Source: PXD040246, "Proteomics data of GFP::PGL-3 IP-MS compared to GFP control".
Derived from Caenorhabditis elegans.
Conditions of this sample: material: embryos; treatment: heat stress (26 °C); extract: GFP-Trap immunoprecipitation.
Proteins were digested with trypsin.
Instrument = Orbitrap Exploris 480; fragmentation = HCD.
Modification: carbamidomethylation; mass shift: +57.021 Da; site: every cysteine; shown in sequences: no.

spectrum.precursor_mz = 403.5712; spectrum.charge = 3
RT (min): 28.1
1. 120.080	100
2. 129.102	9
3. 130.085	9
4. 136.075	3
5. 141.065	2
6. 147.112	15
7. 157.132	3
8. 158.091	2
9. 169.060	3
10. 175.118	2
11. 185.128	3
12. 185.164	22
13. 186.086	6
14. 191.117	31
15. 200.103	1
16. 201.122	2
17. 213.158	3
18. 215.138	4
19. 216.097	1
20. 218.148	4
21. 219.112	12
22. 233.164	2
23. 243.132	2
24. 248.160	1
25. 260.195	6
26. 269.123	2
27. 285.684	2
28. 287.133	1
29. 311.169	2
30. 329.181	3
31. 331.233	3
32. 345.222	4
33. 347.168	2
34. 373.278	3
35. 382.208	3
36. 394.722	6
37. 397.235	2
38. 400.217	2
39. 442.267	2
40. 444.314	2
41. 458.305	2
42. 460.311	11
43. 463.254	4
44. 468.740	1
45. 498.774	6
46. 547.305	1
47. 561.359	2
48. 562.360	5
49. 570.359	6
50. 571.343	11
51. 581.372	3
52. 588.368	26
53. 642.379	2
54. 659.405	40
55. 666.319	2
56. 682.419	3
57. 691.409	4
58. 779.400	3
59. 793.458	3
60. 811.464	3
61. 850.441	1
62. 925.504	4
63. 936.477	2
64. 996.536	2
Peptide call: VIANT(fo)THLLAK (prob. 85%)
Modifications: formylation on T5 | Formula: C54H93N15O16 | Explained intensity: 22% | Bond coverage: 9 of 10 | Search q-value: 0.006 | Protein match: Tetratricopeptide SHNi-TPR domain-containing protein (nasp-2, O17687) | Protein's organism: Caenorhabditis elegans
Marked peaks:
  147.112 y1 +K
  218.148 y2 +A
  331.233 y3 +L
  444.314 y4 +L
  581.372 y5 +H
  682.419 y6 +T
  811.464 y7 +T(fo)
  925.504 y8 +N
  463.254 y8(2+)
  996.536 y9 +A
  498.774 y9(2+)
  213.158 b2 +VI
  129.102 y1-18
  130.085 y1-17
  201.122 y2-17
  793.458 y7-18
  185.164 a2